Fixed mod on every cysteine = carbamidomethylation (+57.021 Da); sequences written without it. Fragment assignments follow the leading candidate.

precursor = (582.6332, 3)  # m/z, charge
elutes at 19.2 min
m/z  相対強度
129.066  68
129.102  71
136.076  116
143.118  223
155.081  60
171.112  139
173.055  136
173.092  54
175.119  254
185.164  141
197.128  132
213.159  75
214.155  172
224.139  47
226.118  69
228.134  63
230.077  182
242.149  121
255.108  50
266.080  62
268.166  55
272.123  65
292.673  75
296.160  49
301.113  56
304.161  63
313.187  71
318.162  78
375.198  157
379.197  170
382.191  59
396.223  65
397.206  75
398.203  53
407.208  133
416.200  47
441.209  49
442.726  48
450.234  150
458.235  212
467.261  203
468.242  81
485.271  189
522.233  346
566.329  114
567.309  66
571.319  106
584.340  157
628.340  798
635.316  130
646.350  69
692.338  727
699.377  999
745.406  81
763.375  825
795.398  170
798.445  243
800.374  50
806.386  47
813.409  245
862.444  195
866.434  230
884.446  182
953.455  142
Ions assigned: 175.119: y1 +R; 304.161: y2 +E; 375.198: y3 +A; 522.233: y4 +M[+15.9949]; 635.316: y5 +I; 318.162: y5 2+; 692.338: y6 +G; 763.375: y7 +A; 382.191: y7 2+; 862.444: y8 +V; 242.149: b2 +QI; 313.187: b3 +A; 485.271: b5 +TA; 584.340: b6 +V; 813.409: b9 +GDG; 884.446: b10 +A; 571.319: y5-CH4SO; 628.340: y6-CH4SO; 699.377: y7-CH4SO; 798.445: y8-CH4SO; 458.235: y9-H2O 2+; 224.139: b2-H2O; 296.160: b3-NH3; 396.223: b4-H2O; 397.206: b4-NH3; 467.261: b5-H2O; 468.242: b5-NH3; 566.329: b6-H2O; 567.309: b6-NH3; 795.398: b9-H2O; 866.434: b10-H2O; 214.155: a2; 129.066: int GA; 143.118: int AV-CO; 155.081: int AT-H2O; 171.112: int AV; 173.055: int GD; 173.092: int AT; 228.134: int AVG; 230.077: int GDG; 272.123: int VGD; 301.113: int GDGA
Sequences that fit:
1. QIATAVGDGAVAGIM[+15.9949]AER (confidence 99%)
Monoisotopic mass: 1744.8778 Da
Precursor error: -0.0 ppm
Bond coverage: 13 of 17
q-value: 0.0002
Organism: Acetivibrio thermocellus
Precursor neutral mass: 1744.878 Da

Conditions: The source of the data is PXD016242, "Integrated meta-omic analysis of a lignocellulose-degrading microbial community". For digestion, trypsin was used. Measured on Q Exactive (HCD).